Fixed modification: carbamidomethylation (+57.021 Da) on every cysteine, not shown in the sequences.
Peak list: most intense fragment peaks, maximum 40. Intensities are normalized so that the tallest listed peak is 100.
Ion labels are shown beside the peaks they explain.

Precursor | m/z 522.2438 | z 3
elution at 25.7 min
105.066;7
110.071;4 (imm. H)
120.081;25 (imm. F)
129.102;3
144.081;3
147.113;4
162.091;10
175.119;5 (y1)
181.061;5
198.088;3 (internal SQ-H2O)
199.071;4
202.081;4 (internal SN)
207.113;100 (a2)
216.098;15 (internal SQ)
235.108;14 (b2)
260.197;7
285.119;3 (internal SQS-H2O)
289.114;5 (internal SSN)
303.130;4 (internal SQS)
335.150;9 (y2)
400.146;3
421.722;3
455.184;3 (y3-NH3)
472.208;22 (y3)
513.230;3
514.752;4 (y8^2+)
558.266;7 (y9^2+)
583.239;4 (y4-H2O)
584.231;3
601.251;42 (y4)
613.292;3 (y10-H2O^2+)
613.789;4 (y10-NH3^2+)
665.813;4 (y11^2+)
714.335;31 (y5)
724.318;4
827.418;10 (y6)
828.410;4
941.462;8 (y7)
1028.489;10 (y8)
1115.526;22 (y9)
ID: SFSQSSNLIEHCR
Probability: 0.99
Other contenders: none in contention
Modified residues: only the fixed ones; Precursor mass error: -0.3 ppm; Bonds covered: 10 of 12

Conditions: How were the ions fragmented? By HCD. Material: synthetic peptides.